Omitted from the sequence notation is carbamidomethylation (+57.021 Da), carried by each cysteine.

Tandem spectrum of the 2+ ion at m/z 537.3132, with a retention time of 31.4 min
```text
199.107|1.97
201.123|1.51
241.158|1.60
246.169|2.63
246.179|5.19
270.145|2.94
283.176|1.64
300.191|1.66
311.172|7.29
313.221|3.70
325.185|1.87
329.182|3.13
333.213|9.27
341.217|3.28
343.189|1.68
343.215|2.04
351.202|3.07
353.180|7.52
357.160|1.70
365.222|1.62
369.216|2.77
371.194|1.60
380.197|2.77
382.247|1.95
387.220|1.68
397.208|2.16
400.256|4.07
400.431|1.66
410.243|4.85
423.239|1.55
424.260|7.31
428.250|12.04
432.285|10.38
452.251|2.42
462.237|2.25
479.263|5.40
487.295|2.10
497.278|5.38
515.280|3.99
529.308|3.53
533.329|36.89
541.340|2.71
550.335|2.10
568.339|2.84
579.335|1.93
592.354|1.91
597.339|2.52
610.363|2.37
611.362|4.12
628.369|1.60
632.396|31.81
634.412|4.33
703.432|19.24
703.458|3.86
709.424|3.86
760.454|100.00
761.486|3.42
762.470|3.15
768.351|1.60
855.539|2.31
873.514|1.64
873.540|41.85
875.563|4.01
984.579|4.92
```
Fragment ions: y(2) (246.18), y(3) (333.21), y(4) (432.29), y(5) (533.33), y(6) (632.40), y(7) (703.43), y(8) (760.45), y(9) (873.54), b(4) (371.19), y(7)-H2O^2+ (343.22), y(10)-H2O (984.58), b(4)-H2O (353.18), VT internal (201.12), VTV internal (300.19), GAVT internal (329.18), LGAV internal (341.22), VTVS internal (387.22)
Likeliest peptide: AELGAVTVSVK, 99%
Mods: none; Monoisotopic mass: 1072.6128 Da; Error: -0.9 ppm; Bond coverage: 8 of 10; From protein: Periplasmic protein (CCNA_03156, A0A0H3CCI1); Protein positions: 161-171; Organism: Caulobacter vibrioides; Precursor neutral mass: 1072.612 Da

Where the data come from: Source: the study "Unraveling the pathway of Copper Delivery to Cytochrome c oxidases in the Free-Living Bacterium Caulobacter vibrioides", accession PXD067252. Biological source: Caulobacter vibrioides NA1000. Conditions of this sample: strain: NA1000; material: whole cells. Protein cleavage by trypsin. Instrument: timsTOF Pro.